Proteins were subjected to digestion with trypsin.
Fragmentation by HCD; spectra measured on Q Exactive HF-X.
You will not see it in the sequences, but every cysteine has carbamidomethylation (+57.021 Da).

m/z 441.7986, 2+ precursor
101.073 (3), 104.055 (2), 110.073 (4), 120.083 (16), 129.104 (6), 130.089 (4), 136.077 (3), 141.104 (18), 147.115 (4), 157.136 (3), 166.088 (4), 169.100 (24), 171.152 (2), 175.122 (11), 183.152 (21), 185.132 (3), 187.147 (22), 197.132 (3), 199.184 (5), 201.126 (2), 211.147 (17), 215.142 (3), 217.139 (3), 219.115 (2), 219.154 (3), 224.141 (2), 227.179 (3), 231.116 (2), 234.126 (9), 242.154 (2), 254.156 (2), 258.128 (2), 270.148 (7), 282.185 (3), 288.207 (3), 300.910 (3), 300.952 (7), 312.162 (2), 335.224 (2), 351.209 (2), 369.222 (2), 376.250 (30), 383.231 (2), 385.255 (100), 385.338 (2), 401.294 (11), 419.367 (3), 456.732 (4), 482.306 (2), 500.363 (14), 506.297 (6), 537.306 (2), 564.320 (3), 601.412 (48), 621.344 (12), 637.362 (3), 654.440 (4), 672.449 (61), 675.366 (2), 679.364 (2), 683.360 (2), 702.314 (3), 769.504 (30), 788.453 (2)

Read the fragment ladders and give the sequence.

Precursor (2+) at m/z 441.7986: neutral mass 881.583 Da.

y ladder (C-terminus first), start = water + proton (19.018):
y1 175.122: +156.104 = R
y2 288.207: +113.085 = L/I
y3 401.294: +113.087 = L/I
y4 500.363: +99.069 = V
y5 601.412: +101.049 = T
y6 672.449: +71.037 = A
y7 769.504: +97.055 = P
MH+ - last y ion: 113.09 = L/I

From the N-terminus, the b series, with one proton (1.007) as its origin:
b2 211.147: +210.140 = a gap (could be L/I + P, in either order)
b3 282.185: +71.038 = A
b4 383.231: +101.046 = T
b5 482.306: +99.075 = V
Last b -> MH+ - H2O (whole peptide): 382.27 = a gap, left open

This spectrum was matched to LPATVLLR, which has a computed mass of 881.570 Da. The mass differences alone cannot distinguish L from I.

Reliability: near certain, 99%
Annotation: 385.26 [y7^2+]; 672.45 [y6]; 601.41 [y5]; 769.50 [y7]; 376.25 [y7-H2O^2+]; 169.10 [internal PA]; 183.15 [a2]; 141.10 [internal PA-CO]; 211.15 [b2]; 500.36 [y4]; 175.12 [y1]; 401.29 [y3]; 270.15 [internal PAT]; 199.18 [internal LL-CO]; 654.44 [y6-H2O]; 288.21 [y2]; 227.18 [internal LL]; 282.19 [b3]; 482.31 [b5]; 201.13 [internal TV]; 383.23 [b4]; 369.22 [internal PATV]